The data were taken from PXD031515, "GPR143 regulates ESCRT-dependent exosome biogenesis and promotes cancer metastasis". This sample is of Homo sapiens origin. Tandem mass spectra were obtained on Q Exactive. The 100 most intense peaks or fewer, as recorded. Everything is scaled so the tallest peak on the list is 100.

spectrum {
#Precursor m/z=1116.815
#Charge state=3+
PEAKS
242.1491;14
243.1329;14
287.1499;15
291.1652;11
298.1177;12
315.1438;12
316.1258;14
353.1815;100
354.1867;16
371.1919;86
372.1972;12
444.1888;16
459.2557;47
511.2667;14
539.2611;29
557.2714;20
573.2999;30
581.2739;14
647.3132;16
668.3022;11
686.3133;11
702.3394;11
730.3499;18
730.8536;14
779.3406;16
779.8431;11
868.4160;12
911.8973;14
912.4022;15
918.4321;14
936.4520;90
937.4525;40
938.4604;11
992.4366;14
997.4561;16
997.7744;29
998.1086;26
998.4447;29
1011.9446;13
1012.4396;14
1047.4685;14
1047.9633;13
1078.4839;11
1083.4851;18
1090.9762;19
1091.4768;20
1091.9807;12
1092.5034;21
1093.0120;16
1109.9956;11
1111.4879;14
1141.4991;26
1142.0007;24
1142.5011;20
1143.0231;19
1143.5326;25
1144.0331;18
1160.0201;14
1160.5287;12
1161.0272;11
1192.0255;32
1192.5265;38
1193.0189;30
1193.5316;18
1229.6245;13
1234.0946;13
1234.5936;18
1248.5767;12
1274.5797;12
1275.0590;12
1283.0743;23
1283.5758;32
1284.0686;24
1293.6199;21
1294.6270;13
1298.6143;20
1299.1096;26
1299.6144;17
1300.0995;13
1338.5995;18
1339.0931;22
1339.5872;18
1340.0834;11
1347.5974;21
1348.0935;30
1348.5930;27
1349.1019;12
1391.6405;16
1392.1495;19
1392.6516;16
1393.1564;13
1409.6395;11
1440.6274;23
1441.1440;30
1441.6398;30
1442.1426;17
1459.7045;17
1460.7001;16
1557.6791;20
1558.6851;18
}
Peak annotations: 291.17 y3 +SGK, 459.26 y5 +PA, 573.30 y6 +N, 287.15 y6²⁺, 702.34 y7 +E, 936.45 y9 +PH, 1083.49 y10 +M[Oxidation], 1293.62 y12 +PL, 647.31 y12²⁺, 1557.68 y14 +PS[Phospho], 779.34 y14²⁺, 911.90 y17²⁺ +GAH, 1011.94 y19²⁺ +AE, 1047.47 y20²⁺ +A, 1090.98 y21²⁺ +S, 1141.50 y22²⁺ +T, 1192.03 y23²⁺ +T, 1248.58 y24²⁺ +L, 243.13 b2 +EI, 371.19 b3 +Q, 557.27 b4 +W, 686.31 b5 +E, 918.43 y9-H2O, 1229.62 y12-CH4SO, 1459.70 y14-H3PO4, 730.35 y14-H3PO4²⁺, 1092.50 y22-H3PO4²⁺, 1143.02 y23-H3PO4²⁺, 1160.02 y23-CH4SO²⁺, 1283.07 y25-H3PO4²⁺, 1347.60 y26-H3PO4²⁺, 1440.63 y27-H3PO4²⁺, 353.18 b3-H2O, 539.26 b4-H2O, 668.30 b5-H2O, 868.42 b7-H3PO4, 1275.06 b23-H3PO4²⁺, 242.15 internal-IQ, 298.12 internal-WE-H2O, 315.14 internal-QW, 316.13 internal-WE, 444.19 internal-QWE, 354.19 b3-H2O isotope, 372.20 b3 isotope, 730.85 y14-H3PO4²⁺ isotope, 779.84 y14²⁺ isotope, 912.40 y17²⁺ isotope, 937.45 y9 isotope, 938.46 y9 2nd isotope, 1012.44 y19²⁺ isotope, 1047.96 y20²⁺ isotope, 1091.48 y21²⁺ isotope, 1091.98 y21²⁺ 2nd isotope, 1093.01 y22-H3PO4²⁺ isotope, 1142.00 y22²⁺ isotope, 1142.50 y22²⁺ 2nd isotope, 1143.53 y23-H3PO4²⁺ isotope, 1144.03 y23-H3PO4²⁺ 2nd isotope, 1160.53 y23-CH4SO²⁺ isotope, 1161.03 y23-CH4SO²⁺ 2nd isotope, 1192.53 y23²⁺ isotope, 1193.02 y23²⁺ 2nd isotope, 1193.53 y23²⁺ 3rd isotope, 1283.58 y25-H3PO4²⁺ isotope, 1284.07 y25-H3PO4²⁺ 2nd isotope, 1294.63 y12 isotope, 1348.09 y26-H3PO4²⁺ isotope, 1348.59 y26-H3PO4²⁺ 2nd isotope, 1349.10 y26-H3PO4²⁺ 3rd isotope, 1441.14 y27-H3PO4²⁺ isotope, 1441.64 y27-H3PO4²⁺ 2nd isotope, 1442.14 y27-H3PO4²⁺ 3rd isotope, 1460.70 y14-H3PO4 isotope, 1558.69 y14 isotope
Putative peptide: EIQWES[Phospho]LTTSAAEGAHPS[Phospho]PLM[Oxidation]PHENPASGK
Confidence: 98%
Next best: none found
Modifications: phosphorylation on S6, phosphorylation on S18 and oxidation on M21; Molecular formula: C137H212N38O54P2S; Calculated mass: 3347.4207 Da; Explained intensity: 79%; Measured neutral mass: 3347.423 Da